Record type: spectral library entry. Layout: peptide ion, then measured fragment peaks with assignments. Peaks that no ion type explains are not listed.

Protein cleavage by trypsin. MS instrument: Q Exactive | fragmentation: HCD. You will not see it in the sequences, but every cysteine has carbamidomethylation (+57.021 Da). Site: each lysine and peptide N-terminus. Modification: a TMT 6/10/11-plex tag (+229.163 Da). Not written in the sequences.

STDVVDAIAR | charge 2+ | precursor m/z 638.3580
```text
158.092|9.2 <y(1)-NH3>
175.119|40.0 <y(1)>
229.129|19.1 <y(2)-NH3>
230.170|100.0 <cleaved tag>
246.156|6.0 <y(2)>
430.276|48.7 <y(4)>
533.277|50.2 <b(3)>
545.304|4.9 <y(5)>
632.345|26.2 <b(4)>
743.441|5.4 <y(7)>
846.440|28.0 <b(6)>
917.477|12.9 <b(7)>
```
Reliability: confident, 99%

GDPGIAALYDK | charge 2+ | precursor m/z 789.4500
```text
136.076|22.5 <imm(Y)>
155.081|5.4 <PG internal>
230.170|100.0 <cleaved tag>
268.165|9.9 <PGI internal>
287.191|12.1 <b(1)>
339.202|7.5 <PGIA internal>
376.275|53.2 <y(1)>
402.218|82.4 <b(2)>
491.303|6.5 <y(2)>
556.293|13.9 <b(4)>
641.381|12.2 <a(5)>
654.366|9.0 <y(3)>
669.376|6.3 <b(5)>
740.414|11.4 <b(6)>
811.451|8.8 <b(7)>
838.486|6.7 <y(5)>
924.533|5.2 <b(8)>
1176.681|6.4 <y(9)>
```
Reliability: confident, 99%

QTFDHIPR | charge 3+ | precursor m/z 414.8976
```text
120.081|100.0 <imm(F)>
158.092|17.2 <y(1)-NH3>
175.119|75.5 <y(1)>
223.155|23.8 <HI-CO internal>
225.098|5.5 <DH-CO internal>
230.170|72.2 <cleaved tag>
251.150|14.1 <HI internal>
253.093|20.0 <DH internal>
254.160|5.7 <y(2)-H2O>
255.145|24.3 <y(2)-NH3>
272.171|83.4 <y(2)>
330.233|16.9 <a(1)>
358.228|48.6 <b(1)>
366.177|2.9 <DHI internal>
385.255|20.7 <y(3)>
431.281|12.9 <a(2)>
441.265|8.4 <b(2)-H2O>
459.276|32.0 <b(2)>
522.315|18.3 <y(4)>
721.371|32.0 <b(4)>
```
Reliability: confident, 99%

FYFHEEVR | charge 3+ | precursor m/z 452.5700
```text
120.081|90.7 <imm(F)>
136.076|57.6 <imm(Y)>
158.092|32.9 <y(1)-NH3>
175.119|52.3 <y(1)>
230.170|100.0 <cleaved tag>
257.160|11.5 <y(2)-NH3>
259.091|7.2 <EE internal>
274.187|30.8 <y(2)>
349.243|26.6 <a(1)>
377.238|82.6 <b(1)>
403.230|10.8 <y(3)>
512.306|20.0 <a(2)>
532.272|28.0 <y(4)>
540.301|40.3 <b(2)>
659.375|13.8 <a(3)>
669.330|18.5 <y(5)>
687.370|4.7 <b(3)>
```
Reliability: confident, 99%